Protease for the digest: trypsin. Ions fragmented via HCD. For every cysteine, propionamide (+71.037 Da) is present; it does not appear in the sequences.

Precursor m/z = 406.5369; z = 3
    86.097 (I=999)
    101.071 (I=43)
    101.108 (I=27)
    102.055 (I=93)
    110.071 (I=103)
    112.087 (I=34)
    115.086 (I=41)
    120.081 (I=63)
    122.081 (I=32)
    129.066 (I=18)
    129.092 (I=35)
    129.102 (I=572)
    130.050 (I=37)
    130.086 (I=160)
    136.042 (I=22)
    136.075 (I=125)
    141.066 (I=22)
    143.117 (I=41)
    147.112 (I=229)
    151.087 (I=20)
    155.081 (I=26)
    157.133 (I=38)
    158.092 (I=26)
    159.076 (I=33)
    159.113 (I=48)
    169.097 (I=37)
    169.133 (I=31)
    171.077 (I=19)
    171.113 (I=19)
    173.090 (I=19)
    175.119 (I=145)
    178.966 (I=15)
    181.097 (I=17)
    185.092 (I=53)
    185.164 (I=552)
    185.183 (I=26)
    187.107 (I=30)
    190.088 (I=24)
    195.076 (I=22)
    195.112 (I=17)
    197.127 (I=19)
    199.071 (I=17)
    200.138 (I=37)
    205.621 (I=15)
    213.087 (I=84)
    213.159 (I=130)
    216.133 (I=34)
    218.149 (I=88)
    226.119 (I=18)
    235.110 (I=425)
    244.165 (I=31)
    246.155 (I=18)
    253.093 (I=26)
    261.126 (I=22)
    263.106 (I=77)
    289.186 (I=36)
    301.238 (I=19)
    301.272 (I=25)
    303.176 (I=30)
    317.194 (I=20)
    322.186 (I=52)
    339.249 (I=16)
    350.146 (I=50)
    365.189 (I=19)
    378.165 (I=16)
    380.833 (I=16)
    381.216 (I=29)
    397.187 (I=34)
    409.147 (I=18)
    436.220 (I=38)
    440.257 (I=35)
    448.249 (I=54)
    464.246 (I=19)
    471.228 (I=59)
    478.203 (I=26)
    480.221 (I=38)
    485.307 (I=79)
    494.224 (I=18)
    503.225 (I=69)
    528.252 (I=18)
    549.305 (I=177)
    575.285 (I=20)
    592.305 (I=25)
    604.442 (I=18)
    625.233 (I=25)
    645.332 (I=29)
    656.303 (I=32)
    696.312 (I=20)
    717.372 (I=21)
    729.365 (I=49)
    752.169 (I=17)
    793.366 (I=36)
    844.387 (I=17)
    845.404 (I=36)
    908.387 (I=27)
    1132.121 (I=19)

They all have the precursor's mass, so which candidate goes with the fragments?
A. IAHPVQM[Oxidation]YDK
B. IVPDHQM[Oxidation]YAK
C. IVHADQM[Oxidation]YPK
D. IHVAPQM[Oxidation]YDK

Choose B, IVPDHQM[Oxidation]YAK. Series b and y, matched ions: 2 for A, 10 for B, 4 for C and 1 for D.

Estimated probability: 0.99
Fragment annotation: 147.112: y1 | 218.149: y2 | 381.216: y3 | 528.252: y4 | 656.303: y5 | 793.366: y6 | 397.187: y6++ | 908.387: y7 | 503.225: y8++ | 213.159: b2 | 129.102: y1-H2O | 130.086: y1-NH3 | 200.138: y2-H2O | 464.246: y4-CH4SO | 592.305: y5-CH4SO | 729.365: y6-CH4SO | 365.189: y6-CH4SO++ | 844.387: y7-CH4SO | 471.228: y8-CH4SO++ | 494.224: y8-H2O++ | 185.164: a2 | 169.133: int VP-CO | 185.092: int PD-CO | 197.127: int VP | 213.087: int PD | 253.093: int DH | 350.146: int PDH | 478.203: int PDHQ | 86.097: immonium L/I | 101.071: immonium Q | 101.108: immonium K | 110.071: immonium H | 136.075: immonium Y